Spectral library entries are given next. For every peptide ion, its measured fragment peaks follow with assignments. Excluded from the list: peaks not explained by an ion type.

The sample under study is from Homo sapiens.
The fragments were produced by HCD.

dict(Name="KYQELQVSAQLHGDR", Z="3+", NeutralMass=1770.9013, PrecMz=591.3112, m_z=np.array([101.072, 110.072, 136.076, 175.119, 242.617, 347.168, 371.193, 484.227, 597.311, 662.354, 725.369, 790.409, 796.407, 883.439, 982.510, 1110.566]), i=np.array([287, 251, 521, 509, 259, 340, 179, 696, 429, 228, 281, 377, 348, 999, 389, 153]), label=["Imm-Q", "Imm-H", "Imm-Y", "y1", "y4^2", "y3", "int(QEL)", "y4", "y5", "b5", "y6", "b6", "y7", "y8", "y9", "y10"])
Assignment confidence: 0.99

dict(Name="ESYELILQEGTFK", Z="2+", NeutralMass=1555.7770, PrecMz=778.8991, m_z=np.array([102.055, 120.081, 129.103, 130.087, 136.076, 147.113, 199.072, 217.083, 243.134, 293.114, 294.181, 362.135, 380.146, 395.230, 406.196, 452.251, 491.178, 509.189, 581.293, 604.261, 692.325, 709.352, 822.436, 935.520, 1048.605, 1177.650]), i=np.array([145, 152, 185, 128, 999, 223, 104, 103, 107, 410, 109, 276, 136, 81, 111, 223, 284, 132, 236, 122, 156, 293, 799, 596, 382, 182]), label=["a1", "Imm-F", "y1-H2O", "y1-NH3", "Imm-Y", "y1", "b2-H2O", "b2", "int(EL)", "int(YE)", "y2", "b3-H2O", "b3", "y3", "int(YEL)", "y4", "b4-H2O", "b4", "y5", "b5-H2O", "y6-NH3", "y6", "y7", "y8", "y9", "y10"])
Assignment confidence: 0.99

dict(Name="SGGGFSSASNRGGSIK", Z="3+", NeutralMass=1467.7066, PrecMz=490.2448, m_z=np.array([117.066, 120.081, 129.103, 130.087, 145.061, 147.113, 202.083, 259.105, 445.249, 523.274, 523.772, 532.279, 605.813, 634.324, 662.835, 691.346, 818.448, 889.483, 976.517, 1063.552]), i=np.array([330, 694, 242, 242, 489, 315, 170, 114, 127, 73, 80, 999, 213, 227, 425, 324, 237, 143, 224, 265]), label=["a2", "Imm-F", "y1-H2O", "y1-NH3", "b2", "y1", "b3", "b4", "y9^2", "y11-H2O^2", "y11-H2O^2 isotope", "y11^2", "y12^2", "y13^2", "y14^2", "y15^2", "y8", "y9", "y10", "y11"])
Assignment confidence: 0.99

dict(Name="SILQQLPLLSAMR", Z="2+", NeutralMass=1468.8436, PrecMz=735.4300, m_z=np.array([173.128, 175.119, 183.149, 201.123, 211.144, 242.150, 257.125, 296.196, 314.208, 370.208, 377.196, 394.228, 442.266, 464.229, 569.825, 570.323, 577.313, 683.409, 690.392, 787.448, 900.532, 1028.591, 1139.624, 1156.655]), i=np.array([198, 48, 71, 240, 66, 209, 66, 51, 71, 141, 43, 46, 42, 118, 99, 113, 77, 52, 43, 999, 317, 303, 48, 143]), label=["a2", "y1", "int(LP-CO)", "b2", "int(LP)", "int(LQ)", "int(QQ)", "b3-H2O", "b3", "int(LQQ)", "y3", "y7^2", "b4", "y4", "y10-H2O^2", "b5", "y5", "b6", "y6", "y7", "y8", "y9", "y10-NH3", "y10"])
Assignment confidence: 0.99